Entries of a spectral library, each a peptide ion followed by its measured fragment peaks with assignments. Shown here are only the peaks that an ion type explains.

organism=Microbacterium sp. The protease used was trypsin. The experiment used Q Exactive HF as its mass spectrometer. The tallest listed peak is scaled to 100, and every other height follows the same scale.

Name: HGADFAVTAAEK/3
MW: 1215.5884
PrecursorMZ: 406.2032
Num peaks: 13
84.081 84 K-NH3 immonium
110.072 93 H immonium
120.081 69 F immonium
129.102 95 y1-H2O
130.086 36 y1-NH3
147.112 26 y1
258.144 31 y2-H2O
347.193 30 y3
381.150 67 b4
418.229 21 y4
519.276 78 y5
528.222 100 b5
599.258 82 b6
ID confidence: firm

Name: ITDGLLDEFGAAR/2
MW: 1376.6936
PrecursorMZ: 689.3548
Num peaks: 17
175.118 11 y1
187.144 40 a2
215.139 14 b2
274.102 27 TDG internal
286.138 9 DGL internal
359.192 7 a4
387.188 24 b4
472.278 11 a5
500.273 8 b5
521.280 13 y5
650.324 35 y6
765.355 64 y7
878.433 100 y8
991.509 8 y9
1048.554 50 y10
1163.565 84 y11
1264.625 23 y12
ID confidence: firm